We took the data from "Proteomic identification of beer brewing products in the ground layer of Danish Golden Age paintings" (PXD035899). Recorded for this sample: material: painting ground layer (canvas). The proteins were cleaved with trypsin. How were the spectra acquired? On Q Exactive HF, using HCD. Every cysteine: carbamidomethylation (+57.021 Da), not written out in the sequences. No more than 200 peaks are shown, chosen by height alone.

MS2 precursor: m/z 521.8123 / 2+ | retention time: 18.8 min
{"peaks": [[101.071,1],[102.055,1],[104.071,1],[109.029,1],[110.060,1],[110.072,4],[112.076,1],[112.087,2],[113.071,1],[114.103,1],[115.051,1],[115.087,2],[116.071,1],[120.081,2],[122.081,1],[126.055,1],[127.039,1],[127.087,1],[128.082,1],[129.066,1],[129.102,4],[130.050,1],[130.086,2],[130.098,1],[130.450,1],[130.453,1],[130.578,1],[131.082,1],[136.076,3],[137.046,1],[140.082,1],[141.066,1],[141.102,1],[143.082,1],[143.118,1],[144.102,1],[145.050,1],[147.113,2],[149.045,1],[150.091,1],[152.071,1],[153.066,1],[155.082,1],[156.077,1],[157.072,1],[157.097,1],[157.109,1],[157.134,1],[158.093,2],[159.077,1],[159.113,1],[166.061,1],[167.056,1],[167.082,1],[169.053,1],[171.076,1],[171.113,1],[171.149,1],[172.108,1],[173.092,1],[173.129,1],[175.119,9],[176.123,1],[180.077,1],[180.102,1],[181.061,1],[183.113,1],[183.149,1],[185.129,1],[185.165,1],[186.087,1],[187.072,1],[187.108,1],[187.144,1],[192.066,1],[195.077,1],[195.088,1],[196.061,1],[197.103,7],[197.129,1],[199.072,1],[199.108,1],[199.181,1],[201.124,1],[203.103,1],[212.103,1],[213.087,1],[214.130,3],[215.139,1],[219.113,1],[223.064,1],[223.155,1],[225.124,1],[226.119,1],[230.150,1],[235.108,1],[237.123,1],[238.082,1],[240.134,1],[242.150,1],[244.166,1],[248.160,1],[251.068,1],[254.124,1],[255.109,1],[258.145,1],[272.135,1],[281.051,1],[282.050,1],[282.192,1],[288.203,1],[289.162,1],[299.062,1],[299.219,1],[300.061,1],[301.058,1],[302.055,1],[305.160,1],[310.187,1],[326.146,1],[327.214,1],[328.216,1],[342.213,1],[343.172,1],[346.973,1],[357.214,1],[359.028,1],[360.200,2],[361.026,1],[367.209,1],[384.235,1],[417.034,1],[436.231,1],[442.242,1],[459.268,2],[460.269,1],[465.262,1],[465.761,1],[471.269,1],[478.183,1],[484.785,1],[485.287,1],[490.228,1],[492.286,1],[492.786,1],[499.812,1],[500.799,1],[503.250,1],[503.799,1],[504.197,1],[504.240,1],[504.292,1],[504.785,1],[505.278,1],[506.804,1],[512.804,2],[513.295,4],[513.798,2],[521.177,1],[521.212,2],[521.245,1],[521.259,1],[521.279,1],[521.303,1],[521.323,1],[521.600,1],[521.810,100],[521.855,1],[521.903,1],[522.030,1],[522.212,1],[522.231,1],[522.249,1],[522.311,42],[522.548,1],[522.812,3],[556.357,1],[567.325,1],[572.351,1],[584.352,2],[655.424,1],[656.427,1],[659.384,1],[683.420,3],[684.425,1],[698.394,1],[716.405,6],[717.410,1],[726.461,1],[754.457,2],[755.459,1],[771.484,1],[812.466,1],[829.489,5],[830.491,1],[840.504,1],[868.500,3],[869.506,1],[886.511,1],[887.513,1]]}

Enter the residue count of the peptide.
10 residues.

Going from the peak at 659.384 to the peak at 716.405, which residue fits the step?
The step is 57.021; glycine (G) has residue mass 57.021 and matches it.

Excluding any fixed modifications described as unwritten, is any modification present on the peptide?
No, none to report.

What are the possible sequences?
- GRIGSIVANR | very strong

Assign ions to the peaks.
521.810,parent^2
175.119,y1
197.103,b2-NH3
716.405,y7
829.489,y8
513.295,parent-NH3^2
214.130,b2
868.500,b9
683.420,b7
584.352,b6
112.087,imm. R-NH3
158.093,y1-NH3
360.200,y3
754.457,b8
513.798,parent-NH3^2 isotope
512.804,parent-H2O^2
459.268,y4
272.135,y2-NH3
659.384,y6
830.491,y8 isotope
343.172,y3-NH3
173.129,int SI-CO
717.410,y7 isotope
655.424,a7
484.785,y9-NH3^2
726.461,a8
143.118,int IG-CO
684.425,b7 isotope
869.506,b9 isotope
171.113,int IG
572.351,y5
258.145,int IGS
201.124,int SI
289.162,y2
186.087,int AN
240.134,int IGS-H2O
840.504,a9
310.187,b3-NH3
157.109,y1-H2O
755.459,b8 isotope
485.287,y9-NH3^2 isotope
183.113,int SI-H2O
299.219,a3
556.357,a6
471.269,b5
656.427,a7 isotope
342.213,b7^2
367.209,b4-NH3
176.123,y1 isotope
327.214,b3
384.235,b4
698.394,y7-H2O
567.325,b6-NH3
357.214,int GSIV
442.242,y4-NH3
460.269,y4 isotope
812.466,y8-NH3

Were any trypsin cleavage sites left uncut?
1 left uncut: after R2.